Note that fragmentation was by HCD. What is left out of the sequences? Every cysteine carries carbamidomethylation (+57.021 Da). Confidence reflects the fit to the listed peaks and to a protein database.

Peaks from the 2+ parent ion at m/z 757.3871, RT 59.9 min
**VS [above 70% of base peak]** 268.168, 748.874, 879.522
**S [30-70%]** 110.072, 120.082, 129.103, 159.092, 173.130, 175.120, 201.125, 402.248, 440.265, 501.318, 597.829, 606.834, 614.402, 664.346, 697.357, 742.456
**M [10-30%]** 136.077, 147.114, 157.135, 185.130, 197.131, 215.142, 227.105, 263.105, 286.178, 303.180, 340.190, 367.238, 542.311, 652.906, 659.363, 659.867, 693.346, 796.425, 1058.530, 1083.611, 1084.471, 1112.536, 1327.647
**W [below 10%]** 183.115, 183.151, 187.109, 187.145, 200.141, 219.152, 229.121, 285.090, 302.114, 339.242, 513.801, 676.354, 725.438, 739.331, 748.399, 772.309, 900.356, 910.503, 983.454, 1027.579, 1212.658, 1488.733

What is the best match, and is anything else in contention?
{"WDEGFHQLVVQR": "99%"}

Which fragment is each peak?
immonium H	110.072
immonium F	120.082
immonium W	159.092
y1	175.120
b2	302.114
y2	303.180
y3	402.248
y7++	440.265
y4	501.318
y8++	513.801
y9++	542.311
y10-H2O++	597.829
y10++	606.834
y5	614.402
y11++	664.346
y6-NH3	725.438
y6	742.456
precursor-NH3++	748.874
b6	772.309
y7	879.522
y9	1083.611
y10	1212.658